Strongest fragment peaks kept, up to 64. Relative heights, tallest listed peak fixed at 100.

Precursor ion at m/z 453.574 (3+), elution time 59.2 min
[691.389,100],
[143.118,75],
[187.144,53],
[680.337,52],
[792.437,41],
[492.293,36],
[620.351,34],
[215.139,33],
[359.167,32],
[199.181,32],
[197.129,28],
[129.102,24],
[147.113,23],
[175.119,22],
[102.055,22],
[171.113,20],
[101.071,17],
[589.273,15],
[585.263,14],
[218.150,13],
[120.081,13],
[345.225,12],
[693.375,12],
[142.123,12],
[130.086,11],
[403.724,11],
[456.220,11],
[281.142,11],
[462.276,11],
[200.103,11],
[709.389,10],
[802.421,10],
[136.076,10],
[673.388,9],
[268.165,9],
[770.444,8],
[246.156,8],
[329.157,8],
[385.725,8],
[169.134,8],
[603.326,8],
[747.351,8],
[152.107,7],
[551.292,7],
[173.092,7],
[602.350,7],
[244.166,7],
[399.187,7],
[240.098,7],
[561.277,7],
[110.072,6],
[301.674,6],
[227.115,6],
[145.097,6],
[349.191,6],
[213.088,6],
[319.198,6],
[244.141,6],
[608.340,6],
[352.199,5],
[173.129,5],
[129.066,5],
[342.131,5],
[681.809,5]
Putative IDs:
* DRGPYPADQVIK [0.90]
Mods: none; Formula: C60H95N17O19; Bonds covered: 6 of 11; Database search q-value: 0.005; Precursor neutral mass: 1357.700 Da; Residues the ladder does not order: D1-G3, P4-Y5, Q9-I11
Identified fragments:
  147.113 y1
  244.166 y4++
  602.350 y5
  673.388 y6
  770.444 y7
  385.725 y7++
  329.157 b3
  589.273 b5
  129.102 y1-H2O
  130.086 y1-NH3
  244.141 a2
  561.277 a5
  101.071 imm. Q
  136.076 imm. Y

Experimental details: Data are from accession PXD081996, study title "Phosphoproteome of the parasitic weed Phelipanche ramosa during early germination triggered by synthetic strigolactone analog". Sample conditions: organism: Phelipanche ramosa; material: seeds. Protein digestion was performed with trypsin. Fragmentation: HCD; instrument: Orbitrap Exploris 240.